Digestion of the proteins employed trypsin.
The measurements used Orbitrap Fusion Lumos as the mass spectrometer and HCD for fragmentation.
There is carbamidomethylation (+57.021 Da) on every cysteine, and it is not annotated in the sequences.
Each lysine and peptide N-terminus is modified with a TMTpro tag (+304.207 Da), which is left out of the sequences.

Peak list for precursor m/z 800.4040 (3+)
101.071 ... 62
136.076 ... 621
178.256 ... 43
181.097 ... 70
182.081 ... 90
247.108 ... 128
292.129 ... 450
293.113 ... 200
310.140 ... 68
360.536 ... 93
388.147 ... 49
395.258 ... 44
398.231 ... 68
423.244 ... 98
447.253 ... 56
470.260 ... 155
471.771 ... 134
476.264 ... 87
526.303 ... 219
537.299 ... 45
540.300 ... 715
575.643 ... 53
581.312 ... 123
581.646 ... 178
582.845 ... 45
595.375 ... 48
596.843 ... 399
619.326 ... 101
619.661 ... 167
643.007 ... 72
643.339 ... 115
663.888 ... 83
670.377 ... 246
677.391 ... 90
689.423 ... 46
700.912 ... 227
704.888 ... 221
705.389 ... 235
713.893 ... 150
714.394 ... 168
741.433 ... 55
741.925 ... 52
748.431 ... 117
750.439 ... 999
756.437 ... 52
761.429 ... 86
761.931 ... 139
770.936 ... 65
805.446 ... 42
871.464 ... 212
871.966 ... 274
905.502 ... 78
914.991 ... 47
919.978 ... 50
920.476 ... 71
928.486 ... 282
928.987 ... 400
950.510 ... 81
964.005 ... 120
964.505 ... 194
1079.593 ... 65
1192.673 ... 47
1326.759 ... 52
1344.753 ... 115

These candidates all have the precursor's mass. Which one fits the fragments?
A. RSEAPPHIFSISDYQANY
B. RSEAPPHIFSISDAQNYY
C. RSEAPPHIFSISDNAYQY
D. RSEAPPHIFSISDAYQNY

RSEAPPHIFSISDNAYQY, choice C.

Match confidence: confident, 99%
Assignments: 182.081 = y1+ +Y, 310.140 = y2+ +Q, 677.391 = b3+ +RSE, 748.431 = b4+ +A, 423.244 = b5++ +P, 471.771 = b6++ +P, 1079.593 = b7+ +H, 540.300 = b7++, 1192.673 = b8+ +I, 596.843 = b8++, 670.377 = b9++ +F, 713.893 = b10++ +S, 871.464 = b13++ +ISD, 928.486 = b14++ +N, 964.005 = b15++ +A, 292.129 = y2-H2O+, 293.113 = y2-NH3+, 704.888 = b10-H2O++, 761.429 = b11-H2O++, 919.978 = b14-NH3++, 388.147 = internal SDNA, 101.071 = imm Q, 136.076 = imm Y, 705.389 = b10-H2O++ M+1, 714.394 = b10++ M+1, 761.931 = b11-H2O++ M+1, 871.966 = b13++ M+1, 920.476 = b14-NH3++ M+1, 928.987 = b14++ M+1, 964.505 = b15++ M+1